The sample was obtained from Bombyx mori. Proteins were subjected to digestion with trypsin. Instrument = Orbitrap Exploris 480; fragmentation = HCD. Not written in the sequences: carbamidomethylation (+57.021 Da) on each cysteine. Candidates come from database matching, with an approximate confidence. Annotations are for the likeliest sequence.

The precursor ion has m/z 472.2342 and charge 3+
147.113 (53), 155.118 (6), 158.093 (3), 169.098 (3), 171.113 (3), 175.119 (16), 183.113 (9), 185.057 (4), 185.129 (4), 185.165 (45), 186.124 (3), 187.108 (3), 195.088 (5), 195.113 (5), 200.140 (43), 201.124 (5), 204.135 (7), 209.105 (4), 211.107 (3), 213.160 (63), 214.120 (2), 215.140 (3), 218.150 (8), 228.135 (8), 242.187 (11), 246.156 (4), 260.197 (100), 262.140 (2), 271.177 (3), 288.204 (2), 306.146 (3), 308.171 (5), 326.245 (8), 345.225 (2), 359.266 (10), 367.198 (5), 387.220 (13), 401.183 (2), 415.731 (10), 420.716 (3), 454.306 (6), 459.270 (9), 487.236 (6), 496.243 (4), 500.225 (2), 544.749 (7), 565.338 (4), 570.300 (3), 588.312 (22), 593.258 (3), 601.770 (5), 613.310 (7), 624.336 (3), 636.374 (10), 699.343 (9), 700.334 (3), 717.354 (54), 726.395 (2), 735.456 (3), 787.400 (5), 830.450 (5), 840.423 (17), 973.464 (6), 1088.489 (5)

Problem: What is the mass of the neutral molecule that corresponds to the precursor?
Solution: 1413.681 Da, calculated as (m/z − 1.00728) × 3.

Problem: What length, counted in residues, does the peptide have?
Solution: Its length is 12 residues.

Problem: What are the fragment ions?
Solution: [(147.11, "y1 +K"), (204.14, "y2 +G"), (367.20, "y3 +Y"), (496.24, "y4 +E"), (624.34, "y5 +K"), (787.40, "y6 +Y"), (973.46, "y8 +GE"), (487.24, "y8²⁺"), (1088.49, "y9 +N(+0.98)"), (544.75, "y9²⁺"), (601.77, "y10²⁺ +N"), (213.16, "b2 +IV"), (186.12, "y2-H2O"), (187.11, "y2-NH3"), (593.26, "y10-NH3²⁺"), (185.17, "a2")]

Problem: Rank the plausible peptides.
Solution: IVNN(+0.98)GEYKEYGK (almost certain, 99%)

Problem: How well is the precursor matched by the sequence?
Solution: Theoretical m/z = 472.2331, thus error = +2.2 ppm.

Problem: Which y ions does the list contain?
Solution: y1, y2, y3, y4, y5, y6, y8, y9 and y10.